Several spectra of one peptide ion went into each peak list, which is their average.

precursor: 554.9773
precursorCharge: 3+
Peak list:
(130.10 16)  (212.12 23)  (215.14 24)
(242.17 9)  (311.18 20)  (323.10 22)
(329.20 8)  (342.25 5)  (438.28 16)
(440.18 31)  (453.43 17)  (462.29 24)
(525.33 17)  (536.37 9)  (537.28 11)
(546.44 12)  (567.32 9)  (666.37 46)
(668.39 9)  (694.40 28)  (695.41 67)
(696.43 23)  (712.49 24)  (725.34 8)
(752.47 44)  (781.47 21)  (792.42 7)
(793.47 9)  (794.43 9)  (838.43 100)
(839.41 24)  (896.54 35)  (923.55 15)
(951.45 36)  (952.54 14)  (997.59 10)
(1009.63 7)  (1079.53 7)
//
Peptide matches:
1. SNTHLIN[Deamidated]GIQPNLLK	highly likely
Chemical formula: C73H123N21O23 | Monoisotopic mass: 1661.9101 Da | Share of listed intensity explained: 59% | Organism: Escherichia coli
Peak labels: 130.10: y1-NH3, 242.17: y2-H2O, 440.18: b4, 525.33: a5, 567.32: y5-NH3, 666.37: b6, 694.40: y6-H2O, 695.41: y6-NH3, 696.43: y6-NH3 13C, 712.49: y6, 781.47: b7, 838.43: b8, 839.41: b8 13C, 951.45: b9, 952.54: b9 13C, 997.59: y9, 1079.53: b10

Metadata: The sample was obtained from Escherichia coli. Fragmentation method: HCD. The fragment scans are low resolution (about ±0.5 m/z).